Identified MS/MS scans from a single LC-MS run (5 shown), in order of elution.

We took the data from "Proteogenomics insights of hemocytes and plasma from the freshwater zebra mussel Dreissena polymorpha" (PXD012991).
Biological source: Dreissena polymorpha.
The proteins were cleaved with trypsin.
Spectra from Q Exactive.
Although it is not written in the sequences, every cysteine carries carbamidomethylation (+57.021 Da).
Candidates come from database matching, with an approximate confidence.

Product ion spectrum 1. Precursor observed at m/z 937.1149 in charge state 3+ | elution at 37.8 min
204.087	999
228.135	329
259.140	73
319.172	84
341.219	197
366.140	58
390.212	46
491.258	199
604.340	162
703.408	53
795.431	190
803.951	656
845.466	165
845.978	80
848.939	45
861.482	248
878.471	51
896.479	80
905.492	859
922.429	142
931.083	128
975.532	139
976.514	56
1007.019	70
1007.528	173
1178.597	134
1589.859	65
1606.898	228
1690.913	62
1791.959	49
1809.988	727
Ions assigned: 204.087 = oxonium HexNAc, 228.135 = b(2), 319.172 = y(3), 341.219 = b(3), 366.140 = oxonium HexHexNAc, 390.212 = y(4), 491.258 = y(5), 604.340 = y(6), 703.408 = y(7), 803.951 = Y0(2+), 861.482 = y(9), 905.492 = Y1(2+), 975.532 = y(10), 1007.019 = Y2(2+), 1606.898 = Y0, 1809.988 = Y1
Peptide: INIYKNGTVITASGR carrying about 1200 Da of N-glycan of unsettled composition, taking the precursor as the M+2 isotope peak
Reliability: 0.90
Precursor neutral mass: 2808.323 Da

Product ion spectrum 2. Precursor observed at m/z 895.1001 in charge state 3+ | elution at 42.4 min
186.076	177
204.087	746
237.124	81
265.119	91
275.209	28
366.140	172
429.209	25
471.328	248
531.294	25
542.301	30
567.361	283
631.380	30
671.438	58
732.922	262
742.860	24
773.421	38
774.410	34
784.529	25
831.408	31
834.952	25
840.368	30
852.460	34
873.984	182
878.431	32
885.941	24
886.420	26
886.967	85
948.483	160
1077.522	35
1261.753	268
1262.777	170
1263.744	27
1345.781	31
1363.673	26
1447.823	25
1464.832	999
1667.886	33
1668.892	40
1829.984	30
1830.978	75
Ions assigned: 186.076 = oxonium HexNAc-H2O, 204.087 = oxonium HexNAc, 237.124 = a(2), 265.119 = b(2), 275.209 = y(2), 366.140 = oxonium HexHexNAc, 471.328 = y(4), 631.380 = Y0(2+), 671.438 = y(6), 732.922 = Y1(2+), 773.421 = b(7)-H2O, 774.410 = b(7)-NH3, 784.529 = y(7), 1077.522 = Y5(2+), 1261.753 = Y0, 1464.832 = Y1, 1667.886 = Y2, 1668.892 = Y2 iso1, 1829.984 = Y3
Peptide: TYVNITVPVKK carrying about 1420 Da of N-glycan of unsettled composition, taking the precursor as the M+2 isotope peak
Reliability: 0.90
Precursor neutral mass: 2682.278 Da

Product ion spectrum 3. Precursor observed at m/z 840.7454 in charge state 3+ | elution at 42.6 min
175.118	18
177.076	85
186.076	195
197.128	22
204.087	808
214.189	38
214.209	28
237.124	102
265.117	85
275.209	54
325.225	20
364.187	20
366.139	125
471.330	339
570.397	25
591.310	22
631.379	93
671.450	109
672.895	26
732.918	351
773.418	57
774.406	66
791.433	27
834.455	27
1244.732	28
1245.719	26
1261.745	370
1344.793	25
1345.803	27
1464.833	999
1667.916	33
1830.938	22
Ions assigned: 186.076 = oxonium HexNAc-H2O, 197.128 = internal VP, 204.087 = oxonium HexNAc, 237.124 = a(2), 265.117 = b(2), 275.209 = y(2), 325.225 = internal PVK, 364.187 = b(3), 366.139 = oxonium HexHexNAc, 471.330 = y(4), 570.397 = y(5), 591.310 = b(5), 631.379 = Y0(2+), 671.450 = y(6), 732.918 = Y1(2+), 773.418 = b(7)-H2O, 774.406 = b(7)-NH3, 791.433 = b(7), 834.455 = Y2(2+), 1261.745 = Y0, 1464.833 = Y1, 1667.916 = Y2
Peptide: TYVN[Glycan:HexNAc3Hex4]ITVPVKK at M+1
Reliability: 0.90
PTMs: an N-glycan of composition HexNAc3Hex4 on N4
Formula: C107H179N17O51
Precursor neutral mass: 2519.214 Da (M+1 peak)

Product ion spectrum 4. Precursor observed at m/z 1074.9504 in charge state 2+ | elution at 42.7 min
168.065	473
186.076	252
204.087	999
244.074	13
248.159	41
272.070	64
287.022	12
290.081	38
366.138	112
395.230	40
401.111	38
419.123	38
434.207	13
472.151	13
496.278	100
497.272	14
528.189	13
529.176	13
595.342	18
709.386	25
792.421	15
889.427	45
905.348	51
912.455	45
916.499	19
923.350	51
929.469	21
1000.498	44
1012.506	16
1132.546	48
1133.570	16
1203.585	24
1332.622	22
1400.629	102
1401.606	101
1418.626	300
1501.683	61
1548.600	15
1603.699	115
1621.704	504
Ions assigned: 168.065 = oxonium HexNAc-2H2O, 186.076 = oxonium HexNAc-H2O, 204.087 = oxonium HexNAc, 248.159 = y(2), 272.070 = b(2)-H2O, 290.081 = b(2), 366.138 = oxonium HexHexNAc, 395.230 = y(3), 401.111 = b(3)-H2O, 419.123 = b(3), 472.151 = b(4)-H2O, 496.278 = y(4), 528.189 = oxonium Hex2HexNAc, 529.176 = b(5)-H2O, 595.342 = y(5), 709.386 = y(6), 905.348 = b(8)-H2O, 912.455 = y(8)-NH3, 923.350 = b(8), 929.469 = y(8), 1000.498 = y(9), 1418.626 = Y0, 1621.704 = Y1
Peptide: ECEAGYN[Glycan:HexNAc2Hex2]VTFTK
Reliability: 0.90
PTMs: an N-glycan of composition HexNAc2Hex2 on N7
Formula: C89H137N17O42S
Mass error: +1.6 ppm
Precursor neutral mass: 2147.886 Da

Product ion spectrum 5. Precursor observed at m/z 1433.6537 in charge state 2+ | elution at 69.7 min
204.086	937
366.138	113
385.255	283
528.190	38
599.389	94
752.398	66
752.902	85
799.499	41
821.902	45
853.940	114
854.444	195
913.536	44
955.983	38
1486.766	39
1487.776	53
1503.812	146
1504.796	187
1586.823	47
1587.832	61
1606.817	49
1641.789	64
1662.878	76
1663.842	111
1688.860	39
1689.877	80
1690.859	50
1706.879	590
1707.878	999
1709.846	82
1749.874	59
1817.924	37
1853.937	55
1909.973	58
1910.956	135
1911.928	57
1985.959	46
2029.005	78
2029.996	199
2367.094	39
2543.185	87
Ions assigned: 204.086 = oxonium HexNAc, 366.138 = oxonium HexHexNAc, 385.255 = y(3), 528.190 = oxonium Hex2HexNAc, 599.389 = y(5), 752.398 = Y0(2+), 752.902 = Y0(2+) iso1, 799.499 = y(7), 853.940 = Y1(2+), 854.444 = Y1(2+) iso1, 913.536 = y(8), 1503.812 = Y0, 1706.879 = Y1, 1707.878 = Y1 iso1, 1909.973 = Y2
Peptide: TPMFNNSITLPIR carrying about 1363 Da of N-glycan of unsettled composition
Reliability: 0.90
Precursor neutral mass: 2865.293 Da